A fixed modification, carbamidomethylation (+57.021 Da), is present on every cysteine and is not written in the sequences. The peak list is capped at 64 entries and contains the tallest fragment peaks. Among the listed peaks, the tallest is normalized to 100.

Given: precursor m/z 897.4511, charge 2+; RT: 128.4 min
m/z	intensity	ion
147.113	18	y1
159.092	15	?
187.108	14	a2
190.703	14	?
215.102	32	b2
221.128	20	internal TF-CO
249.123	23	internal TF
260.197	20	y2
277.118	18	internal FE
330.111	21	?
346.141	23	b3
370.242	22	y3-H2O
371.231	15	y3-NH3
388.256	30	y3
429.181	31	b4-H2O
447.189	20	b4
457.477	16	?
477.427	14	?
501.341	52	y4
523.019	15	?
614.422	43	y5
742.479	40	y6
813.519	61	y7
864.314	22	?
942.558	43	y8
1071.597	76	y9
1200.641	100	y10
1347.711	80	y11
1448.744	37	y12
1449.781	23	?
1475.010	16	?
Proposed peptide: VDMTFEEEAQLLQLK [near certain, 99%]
Modifications: none
Share of listed intensity explained: 84%
Backbone bonds with an ion: 13 of 14
Precursor neutral mass: 1792.888 Da
Residues the ladder does not order: V1-D2

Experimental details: The biological source of the sample is Homo sapiens. The peptides come from proteins digested with trypsin. Instrument used: Orbitrap Fusion Lumos.